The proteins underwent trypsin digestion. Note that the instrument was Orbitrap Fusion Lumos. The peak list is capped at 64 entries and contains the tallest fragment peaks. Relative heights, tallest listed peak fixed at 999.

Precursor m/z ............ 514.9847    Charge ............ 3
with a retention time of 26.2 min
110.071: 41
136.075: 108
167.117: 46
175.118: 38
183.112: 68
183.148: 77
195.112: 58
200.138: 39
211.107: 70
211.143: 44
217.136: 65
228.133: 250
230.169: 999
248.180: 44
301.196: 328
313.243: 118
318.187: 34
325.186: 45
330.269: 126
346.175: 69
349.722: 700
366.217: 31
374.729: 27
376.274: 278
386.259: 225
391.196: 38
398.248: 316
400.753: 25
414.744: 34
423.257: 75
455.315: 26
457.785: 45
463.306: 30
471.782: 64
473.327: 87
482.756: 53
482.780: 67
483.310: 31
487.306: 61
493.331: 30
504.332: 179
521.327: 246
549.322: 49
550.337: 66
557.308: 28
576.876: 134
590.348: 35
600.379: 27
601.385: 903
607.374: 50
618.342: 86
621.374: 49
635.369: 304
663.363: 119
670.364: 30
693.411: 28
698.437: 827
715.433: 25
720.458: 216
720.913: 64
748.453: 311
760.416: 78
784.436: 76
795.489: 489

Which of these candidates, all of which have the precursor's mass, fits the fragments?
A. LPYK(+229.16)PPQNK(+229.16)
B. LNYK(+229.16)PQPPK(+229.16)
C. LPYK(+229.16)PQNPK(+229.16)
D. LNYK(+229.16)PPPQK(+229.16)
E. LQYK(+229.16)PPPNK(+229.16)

It's D: LNYK(+229.16)PPPQK(+229.16). Matching b and y ions: 3 for A, 13 for B, 4 for C, 16 for D and 2 for E.

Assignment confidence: high
Ions assigned:
- 136.075: Imm-Y
- 167.117: int PP-CO
- 195.112: int PP
- 200.138: a2
- 211.107: b2-NH3
- 228.133: b2
- 230.169: tag ion
- 301.196: y3++
- 349.722: y4++
- 366.217: b4-NH3++
- 374.729: b4++
- 376.274: y1
- 391.196: b3
- 398.248: y5++
- 414.744: b5-NH3++
- 423.257: b5++
- 455.315: int K(+229.16)P
- 471.782: b6++
- 487.306: y2-NH3
- 493.331: int YK(+229.16)-CO
- 504.332: y2
- 521.327: int YK(+229.16)
- 576.876: y6++
- 601.385: y3
- 635.369: int NYK(+229.16)
- 698.437: y4
- 715.433: y8++
- 720.458: a4
- 748.453: b4
- 795.489: y5